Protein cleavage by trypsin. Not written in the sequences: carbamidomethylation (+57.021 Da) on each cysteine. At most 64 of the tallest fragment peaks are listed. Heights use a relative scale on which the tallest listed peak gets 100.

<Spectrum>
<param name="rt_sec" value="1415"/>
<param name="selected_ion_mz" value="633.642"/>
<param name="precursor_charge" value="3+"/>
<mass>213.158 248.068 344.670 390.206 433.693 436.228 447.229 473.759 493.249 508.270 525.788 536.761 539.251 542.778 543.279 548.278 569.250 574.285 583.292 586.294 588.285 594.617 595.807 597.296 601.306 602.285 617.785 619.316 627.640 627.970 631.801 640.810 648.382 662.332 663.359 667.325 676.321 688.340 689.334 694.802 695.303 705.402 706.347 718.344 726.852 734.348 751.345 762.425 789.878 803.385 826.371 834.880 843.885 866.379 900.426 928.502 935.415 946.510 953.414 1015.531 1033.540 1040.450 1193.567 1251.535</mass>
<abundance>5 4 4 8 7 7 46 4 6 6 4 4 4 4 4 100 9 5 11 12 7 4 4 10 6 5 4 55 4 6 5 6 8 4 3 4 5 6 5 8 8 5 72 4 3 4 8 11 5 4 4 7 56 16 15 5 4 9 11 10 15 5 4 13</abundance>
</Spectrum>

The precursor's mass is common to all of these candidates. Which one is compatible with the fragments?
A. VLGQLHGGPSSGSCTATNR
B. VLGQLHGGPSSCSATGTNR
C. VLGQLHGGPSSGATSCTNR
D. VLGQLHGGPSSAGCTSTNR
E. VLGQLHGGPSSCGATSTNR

Best fit: B

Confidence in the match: high, 99%
Assignments: {"213.158": "b2", "248.068": "int. SC", "344.670": "y7-H2O++", "390.206": "y3", "433.693": "y8++", "436.228": "int. GQLH", "447.229": "y4", "473.759": "b10++", "508.270": "b11-H2O++", "548.278": "y5", "569.250": "y11++", "588.285": "b12-H2O++", "597.296": "b12++", "601.306": "y6-H2O", "602.285": "y6-NH3", "619.316": "y6", "627.640": "precursor-H2O+++", "627.970": "precursor-NH3+++", "631.801": "b13-H2O++", "640.810": "b13++", "648.382": "b6", "667.325": "b14-H2O++", "676.321": "b14++", "688.340": "y7-H2O", "694.802": "y14++", "695.303": "y14++ iso1", "705.402": "b7", "706.347": "y7", "726.852": "b15++", "751.345": "y15++", "762.425": "b8", "834.880": "y17-H2O++", "843.885": "y17++", "866.379": "y8", "900.426": "y18++", "928.502": "b10-H2O", "946.510": "b10", "953.414": "y9", "1015.531": "b11-H2O", "1033.540": "b11", "1040.450": "y10", "1193.567": "b12", "1251.535": "y13"}